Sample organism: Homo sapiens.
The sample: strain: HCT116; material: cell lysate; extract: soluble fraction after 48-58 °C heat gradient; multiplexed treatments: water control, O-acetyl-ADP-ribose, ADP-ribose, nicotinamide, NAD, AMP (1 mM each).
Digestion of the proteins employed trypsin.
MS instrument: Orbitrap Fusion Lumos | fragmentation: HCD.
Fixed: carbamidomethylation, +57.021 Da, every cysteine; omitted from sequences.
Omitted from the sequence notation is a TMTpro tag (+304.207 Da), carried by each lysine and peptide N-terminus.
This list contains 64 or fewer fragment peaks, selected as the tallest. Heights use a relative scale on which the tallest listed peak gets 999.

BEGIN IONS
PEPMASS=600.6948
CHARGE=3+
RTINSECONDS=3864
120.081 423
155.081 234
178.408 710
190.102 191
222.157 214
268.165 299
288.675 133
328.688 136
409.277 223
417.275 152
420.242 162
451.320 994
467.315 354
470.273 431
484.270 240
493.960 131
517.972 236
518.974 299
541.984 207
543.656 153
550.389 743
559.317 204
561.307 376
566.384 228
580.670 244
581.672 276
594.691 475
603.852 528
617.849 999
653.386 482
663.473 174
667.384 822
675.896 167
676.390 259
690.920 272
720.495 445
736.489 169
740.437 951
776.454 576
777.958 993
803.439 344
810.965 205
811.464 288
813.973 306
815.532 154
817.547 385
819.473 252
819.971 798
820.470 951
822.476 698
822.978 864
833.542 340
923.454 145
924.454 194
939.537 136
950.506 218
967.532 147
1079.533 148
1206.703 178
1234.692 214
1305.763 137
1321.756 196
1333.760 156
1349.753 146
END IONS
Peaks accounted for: none
Ranked matches: no peptide assigned